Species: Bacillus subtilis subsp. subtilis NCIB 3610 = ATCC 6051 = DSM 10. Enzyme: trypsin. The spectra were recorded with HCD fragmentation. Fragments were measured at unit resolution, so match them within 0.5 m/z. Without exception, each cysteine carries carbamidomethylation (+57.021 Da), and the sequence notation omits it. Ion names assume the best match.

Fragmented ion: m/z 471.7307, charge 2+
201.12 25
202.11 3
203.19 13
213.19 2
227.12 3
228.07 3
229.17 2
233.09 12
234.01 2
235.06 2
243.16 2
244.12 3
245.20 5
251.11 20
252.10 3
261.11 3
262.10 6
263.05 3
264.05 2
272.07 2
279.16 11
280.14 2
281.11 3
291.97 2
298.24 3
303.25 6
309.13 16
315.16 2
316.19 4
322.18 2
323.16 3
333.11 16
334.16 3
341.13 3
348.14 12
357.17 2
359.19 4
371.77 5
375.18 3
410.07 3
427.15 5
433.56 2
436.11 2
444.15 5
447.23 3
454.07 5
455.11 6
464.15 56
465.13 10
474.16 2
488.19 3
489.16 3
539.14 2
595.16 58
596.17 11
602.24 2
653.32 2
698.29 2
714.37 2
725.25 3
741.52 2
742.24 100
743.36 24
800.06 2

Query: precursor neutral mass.
Subtract 1.00728 from the m/z and multiply the result by 2: 941.447 Da.

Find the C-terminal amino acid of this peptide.
Arginine (R)

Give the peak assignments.
* 742.24 = y6
* 595.16 = y5
* 464.15 = y4
* 201.12 = b2
* 743.36 = y6 iso1
* 333.11 = y3
* 233.09 = y4^2+
* 348.14 = b3
* 596.17 = y5 iso1
* 465.13 = y4 iso1
* 262.10 = y2
* 725.25 = y6-NH3
* 315.16 = y3-H2O

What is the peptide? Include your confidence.
SLFMMASR - 0.99

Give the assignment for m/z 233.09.
The peak at m/z 233.09 is assigned to y4^2+, which represents the last 4 residues (MASR), charge 2+.

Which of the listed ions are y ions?
y2, y3, y4, y5 and y6.

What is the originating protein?
Teichoic acid poly(glycerol phosphate) polymerase (tagF, P13485), residues 369 to 376.

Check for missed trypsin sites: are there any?
Zero missed sites.